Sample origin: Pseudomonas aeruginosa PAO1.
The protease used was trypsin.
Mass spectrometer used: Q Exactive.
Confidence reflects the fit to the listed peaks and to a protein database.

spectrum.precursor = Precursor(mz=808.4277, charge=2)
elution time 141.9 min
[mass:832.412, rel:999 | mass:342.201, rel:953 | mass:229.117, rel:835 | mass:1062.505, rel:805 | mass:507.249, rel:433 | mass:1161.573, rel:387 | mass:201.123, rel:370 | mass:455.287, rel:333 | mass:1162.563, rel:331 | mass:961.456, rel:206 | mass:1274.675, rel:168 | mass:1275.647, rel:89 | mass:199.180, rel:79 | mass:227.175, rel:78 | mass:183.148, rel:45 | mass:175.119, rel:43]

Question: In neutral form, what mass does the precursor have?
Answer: The calculation (m/z − 1.00728) × 2 returns 1614.841 Da.

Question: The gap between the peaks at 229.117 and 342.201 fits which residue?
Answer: Here the gap is 113.084, a match for leucine or isoleucine (L/I) with its residue mass of 113.084.

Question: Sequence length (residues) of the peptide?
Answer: Number of residues: 15.

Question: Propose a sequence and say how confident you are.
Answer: DILLVTEPLDGTSSR (99%)

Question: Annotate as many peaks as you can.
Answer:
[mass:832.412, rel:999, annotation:y8+ | mass:342.201, rel:953, annotation:b3+ | mass:229.117, rel:835, annotation:b2+ | mass:1062.505, rel:805, annotation:y10+ | mass:507.249, rel:433, annotation:y5+ | mass:1161.573, rel:387, annotation:y11+ | mass:201.123, rel:370, annotation:a2+ | mass:455.287, rel:333, annotation:b4+ | mass:1162.563, rel:331, annotation:unknown | mass:961.456, rel:206, annotation:y9+ | mass:1274.675, rel:168, annotation:y12+ | mass:1275.647, rel:89, annotation:unknown | mass:199.180, rel:79, annotation:int IL-CO | mass:227.175, rel:78, annotation:int IL | mass:183.148, rel:45, annotation:unknown | mass:175.119, rel:43, annotation:y1+]

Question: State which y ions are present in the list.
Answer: y1, y5, y8, y9, y10, y11 and y12.

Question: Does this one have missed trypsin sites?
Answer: Zero missed sites.

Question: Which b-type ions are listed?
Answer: b2, b3 and b4.

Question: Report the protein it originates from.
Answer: HTH-type transcriptional regulator PtxS (ptxS, G3XD97), residues 188 to 202.